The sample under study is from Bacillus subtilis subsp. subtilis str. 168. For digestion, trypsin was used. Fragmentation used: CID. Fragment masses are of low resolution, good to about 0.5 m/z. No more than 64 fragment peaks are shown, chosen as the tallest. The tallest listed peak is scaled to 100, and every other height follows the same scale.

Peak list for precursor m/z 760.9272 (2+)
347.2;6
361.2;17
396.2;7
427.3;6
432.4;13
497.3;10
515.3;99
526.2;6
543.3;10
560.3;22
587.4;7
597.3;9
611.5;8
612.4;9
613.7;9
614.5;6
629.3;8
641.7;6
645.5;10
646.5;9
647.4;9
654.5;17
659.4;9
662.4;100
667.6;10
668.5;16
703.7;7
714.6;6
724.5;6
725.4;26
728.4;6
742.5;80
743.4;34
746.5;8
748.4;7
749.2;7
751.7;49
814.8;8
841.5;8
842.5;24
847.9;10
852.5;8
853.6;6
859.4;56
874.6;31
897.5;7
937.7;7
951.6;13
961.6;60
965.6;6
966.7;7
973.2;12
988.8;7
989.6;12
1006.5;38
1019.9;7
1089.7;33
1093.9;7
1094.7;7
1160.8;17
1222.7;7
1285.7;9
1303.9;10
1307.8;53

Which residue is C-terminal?
Residue: lysine (K).

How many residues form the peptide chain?
14 residues.

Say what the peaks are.
515.3 y5, 662.4 y6 +F, 874.6 y8 +IV, 961.6 y9 +S, 1089.7 y10 +Q, 1160.8 y11 +A, 1307.8 y12 +F, 654.5 y12^2, 361.2 b3 +[+57.0215]-GVF, 432.4 b4 +A, 560.3 b5 +Q, 859.4 b8 +SIV, 1006.5 b9 +F, 1303.9 b12 +PTV, 497.3 y5-18, 543.3 b5-17, 629.3 b6-18, 742.5 b7-18, 841.5 b8-18, 842.5 b8-17, 989.6 b9-17, 1285.7 b12-18, 645.5 y12-18^2 or y6-17, 751.7 p-18^2, 743.4 b7-18+i

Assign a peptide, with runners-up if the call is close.
- [+57.0215]-GVFAQSIVFPTVAK, probability 0.85

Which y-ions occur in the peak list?
y5, y6, y8, y9, y10, y11 and y12.

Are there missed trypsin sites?
No missed sites.

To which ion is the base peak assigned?
mz=662.4; ion=y6; description=the last 6 residues (FPTVAK), charge 1+

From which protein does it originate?
8-amino-7-oxononanoate synthase 1 (kbl, O31777), residues 344 to 357.